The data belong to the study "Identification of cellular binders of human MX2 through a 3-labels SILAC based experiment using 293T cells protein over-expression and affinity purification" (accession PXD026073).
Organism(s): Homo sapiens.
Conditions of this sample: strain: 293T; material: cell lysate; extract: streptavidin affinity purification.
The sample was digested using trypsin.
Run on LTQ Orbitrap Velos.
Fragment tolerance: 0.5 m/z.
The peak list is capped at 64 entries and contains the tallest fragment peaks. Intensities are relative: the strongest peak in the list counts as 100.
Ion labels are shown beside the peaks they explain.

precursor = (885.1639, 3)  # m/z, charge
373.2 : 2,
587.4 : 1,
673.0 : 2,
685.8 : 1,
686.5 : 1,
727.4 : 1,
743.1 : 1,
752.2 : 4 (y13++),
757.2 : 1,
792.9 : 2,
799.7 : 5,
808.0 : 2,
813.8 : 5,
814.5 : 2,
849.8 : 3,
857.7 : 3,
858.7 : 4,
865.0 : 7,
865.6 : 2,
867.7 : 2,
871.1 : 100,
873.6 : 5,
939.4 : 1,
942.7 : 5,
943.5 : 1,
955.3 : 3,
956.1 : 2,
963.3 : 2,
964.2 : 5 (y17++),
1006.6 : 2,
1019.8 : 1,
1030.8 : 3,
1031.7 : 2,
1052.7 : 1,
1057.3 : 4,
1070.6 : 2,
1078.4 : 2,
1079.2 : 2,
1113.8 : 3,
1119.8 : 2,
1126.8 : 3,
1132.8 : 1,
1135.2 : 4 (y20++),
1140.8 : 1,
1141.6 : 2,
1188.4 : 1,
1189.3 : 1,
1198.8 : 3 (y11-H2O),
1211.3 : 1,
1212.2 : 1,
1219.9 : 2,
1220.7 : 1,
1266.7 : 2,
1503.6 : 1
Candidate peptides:
1) TIGILTKPDLVDK(carb)GTEDKVVDVVR - favoured, 70%
2) TIGILTKPDLVDKGTEDK(carb)VVDVVR - outside chance, 10%
Observed mass: 2652.470 Da